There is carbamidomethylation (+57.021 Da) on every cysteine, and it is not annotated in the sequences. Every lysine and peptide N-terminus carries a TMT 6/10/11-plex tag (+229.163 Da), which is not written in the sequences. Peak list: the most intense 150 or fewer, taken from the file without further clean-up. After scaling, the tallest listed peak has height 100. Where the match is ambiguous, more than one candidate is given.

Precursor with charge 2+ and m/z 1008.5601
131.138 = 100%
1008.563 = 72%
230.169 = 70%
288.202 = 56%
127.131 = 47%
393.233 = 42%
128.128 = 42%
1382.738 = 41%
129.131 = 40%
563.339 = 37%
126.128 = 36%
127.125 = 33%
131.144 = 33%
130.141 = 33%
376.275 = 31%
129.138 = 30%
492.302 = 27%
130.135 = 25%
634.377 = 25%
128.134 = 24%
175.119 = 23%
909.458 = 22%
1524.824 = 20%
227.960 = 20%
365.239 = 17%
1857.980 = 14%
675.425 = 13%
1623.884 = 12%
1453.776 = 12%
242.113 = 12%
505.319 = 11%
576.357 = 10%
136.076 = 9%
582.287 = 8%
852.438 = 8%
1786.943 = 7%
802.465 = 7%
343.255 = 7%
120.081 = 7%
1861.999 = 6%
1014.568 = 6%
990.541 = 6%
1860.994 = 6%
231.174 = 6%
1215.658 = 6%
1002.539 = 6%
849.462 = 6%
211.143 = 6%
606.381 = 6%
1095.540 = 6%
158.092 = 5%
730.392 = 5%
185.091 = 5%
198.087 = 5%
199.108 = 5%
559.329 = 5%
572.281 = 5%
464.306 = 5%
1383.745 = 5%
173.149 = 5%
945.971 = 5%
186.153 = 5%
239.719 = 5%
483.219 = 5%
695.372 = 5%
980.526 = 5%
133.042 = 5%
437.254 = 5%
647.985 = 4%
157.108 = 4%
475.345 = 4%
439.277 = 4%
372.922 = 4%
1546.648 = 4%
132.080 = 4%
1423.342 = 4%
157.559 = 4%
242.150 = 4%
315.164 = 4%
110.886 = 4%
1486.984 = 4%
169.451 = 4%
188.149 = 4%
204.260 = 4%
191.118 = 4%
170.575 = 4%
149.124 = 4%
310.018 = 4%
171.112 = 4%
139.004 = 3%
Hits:
1. YVAAPAAENVIVWDLR (confidence 99%)
Chemical formula: C91[13C]4H147N22[15N]O25 | Precursor mass error: +0.7 ppm | Backbone bonds with an ion: 9 of 15 | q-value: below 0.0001 | Source protein: GH01043p (Dmel\CG8064, Q9VE98) | Protein positions: 38-53 | Species: Drosophila melanogaster | Observed mass: 2015.106 Da
Ions assigned: 175.119 is y1+; 288.202 is y2+; 1014.568 is y8+; 1382.738 is y12+; 1453.776 is y13+; 1524.824 is y14+; 1623.884 is y15+; 393.233 is b1+; 492.302 is b2+; 563.339 is b3+; 634.377 is b4+; 802.465 is b6+; 1002.539 is b8+; 1215.658 is b10+; 157.108 is y1-H2O+; 158.092 is y1-NH3+; 572.281 is y4-NH3+; 365.239 is a1+; 464.306 is a2+; 606.381 is a4+; 1008.563 is precursor++; 171.112 is internal VA; 242.150 is internal VAA; 483.219 is internal PAAEN; 582.287 is internal PAAENV; 136.076 is immonium Y; 230.169 is tag ion; 126.128 is tag reporter; 127.125 is tag reporter; 127.131 is tag reporter; 128.128 is tag reporter; 128.134 is tag reporter; 129.131 is tag reporter; 129.138 is tag reporter; 130.135 is tag reporter; 130.141 is tag reporter; 131.138 is tag reporter; 131.144 is tag reporter; 231.174 is tag ion 13C; 1383.745 is y12+ 13C

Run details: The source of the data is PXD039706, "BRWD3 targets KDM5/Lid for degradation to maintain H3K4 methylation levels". Sample origin: Drosophila melanogaster. Conditions of this sample: material: embryos; time: 18-24 h after egg laying; extract: anti-HA immunoprecipitation; mixed conditions: BRWD3-HA IP and Oregon-R control IP, 3 replicates each. Enzyme: trypsin. Peptides were fragmented with HCD and the spectra were recorded on Orbitrap Fusion.